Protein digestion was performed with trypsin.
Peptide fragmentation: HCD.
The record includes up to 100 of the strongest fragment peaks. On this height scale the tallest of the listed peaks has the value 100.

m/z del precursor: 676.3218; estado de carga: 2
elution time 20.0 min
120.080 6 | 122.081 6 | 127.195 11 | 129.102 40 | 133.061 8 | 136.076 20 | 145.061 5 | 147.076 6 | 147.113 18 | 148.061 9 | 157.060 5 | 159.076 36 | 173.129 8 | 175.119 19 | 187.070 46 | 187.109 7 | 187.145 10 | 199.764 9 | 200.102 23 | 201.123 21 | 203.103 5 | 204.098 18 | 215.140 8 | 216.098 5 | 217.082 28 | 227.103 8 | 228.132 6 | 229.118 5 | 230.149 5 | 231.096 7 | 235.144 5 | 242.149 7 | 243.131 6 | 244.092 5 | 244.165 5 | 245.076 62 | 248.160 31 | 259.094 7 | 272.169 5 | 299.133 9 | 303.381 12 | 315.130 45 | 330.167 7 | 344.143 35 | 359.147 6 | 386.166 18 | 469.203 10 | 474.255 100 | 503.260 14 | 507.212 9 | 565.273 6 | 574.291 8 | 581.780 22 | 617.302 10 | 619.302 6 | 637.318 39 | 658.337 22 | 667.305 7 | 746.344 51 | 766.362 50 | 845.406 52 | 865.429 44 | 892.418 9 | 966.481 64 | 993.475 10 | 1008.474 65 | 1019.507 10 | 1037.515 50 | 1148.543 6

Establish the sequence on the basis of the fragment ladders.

The 2+ precursor ion, m/z 676.3218, has neutral mass 1350.629 Da.

Reading from the C-terminal end, the y series starts at water plus a proton (19.018):
y1 147.113: +128.095 = K
y2 248.160: +101.047 = T
y4 474.255: +226.095 = a gap that fits E + P (order open)
y5 637.318: +163.063 = Y
y6 766.362: +129.044 = E
y7 865.429: +99.067 = V
y8 966.481: +101.052 = T
y9 1037.515: +71.034 = A
Whole peptide (MH+) minus the last y ion: 314.12 = a gap that fits Q + W (order open)

b fragments, read from the N-terminus, starting with one proton (1.007):
b? 187.070: +186.063 = a gap that fits W, or A + D, or E + G (order open)
b? 315.130: +128.060 = Q
b? 386.166: +71.036 = A

From these steps alone: [186.063]QATVEY[226.095]TK.

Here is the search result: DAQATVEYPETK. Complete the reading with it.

DA accounts for the 186.063 gap (calc. 186.064).
PE accounts for the 226.095 gap (calc. 226.095).
The peptide's calculated mass is 1350.630 Da.

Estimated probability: 0.99
Fragment matches:
| m/z | ion |
|---|---|
| 129.102 | y1-H2O |
| 136.076 | Y immonium |
| 147.113 | y1 |
| 159.076 | a2 |
| 173.129 | TV-CO internal |
| 187.070 | b2 |
| 200.102 | AQ internal |
| 201.123 | TV internal |
| 203.103 | ET-CO internal |
| 227.103 | PE internal |
| 229.118 | VE internal |
| 230.149 | y2-H2O |
| 231.096 | ET internal |
| 248.160 | y2 |
| 315.130 | b3 |
| 330.167 | TVE internal |
| 386.166 | b4 |
| 469.203 | b5-H2O |
| 474.255 | y4 |
| 619.302 | y5-H2O |
| 637.318 | y5 |
| 766.362 | y6 |
| 865.429 | y7 |
| 966.481 | y8 |
| 1019.507 | y9-H2O |
| 1037.515 | y9 |
| 1148.543 | y10-NH3 |